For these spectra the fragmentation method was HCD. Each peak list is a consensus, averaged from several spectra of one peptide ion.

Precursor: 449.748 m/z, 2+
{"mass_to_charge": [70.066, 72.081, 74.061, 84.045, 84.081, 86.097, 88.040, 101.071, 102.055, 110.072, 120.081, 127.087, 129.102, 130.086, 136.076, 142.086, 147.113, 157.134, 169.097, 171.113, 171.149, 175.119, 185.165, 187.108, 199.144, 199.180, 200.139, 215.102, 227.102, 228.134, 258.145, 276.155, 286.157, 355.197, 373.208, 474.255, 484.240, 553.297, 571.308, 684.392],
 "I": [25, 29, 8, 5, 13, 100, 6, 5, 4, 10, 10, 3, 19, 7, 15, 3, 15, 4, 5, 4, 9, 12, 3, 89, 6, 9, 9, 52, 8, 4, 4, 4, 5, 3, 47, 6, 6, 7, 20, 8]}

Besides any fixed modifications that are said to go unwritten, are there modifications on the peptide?
Nope.

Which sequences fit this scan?
DVLPTPEK
How sure: firm

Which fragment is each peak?
86.097  imm L/I
187.108  a2
215.102  b2
373.208  y3
72.081  imm V
70.066  imm P
571.308  y5
129.102  y1-H2O
147.113  y1
84.081  imm K-NH3
74.061  imm T
227.102  int PE
684.392  y6
130.086  y1-NH3
553.297  y5-H2O
88.040  a1
474.255  y4
84.045  imm E-H2O
286.157  y5++
102.055  imm E
276.155  y2
258.145  y2-H2O
355.197  y3-H2O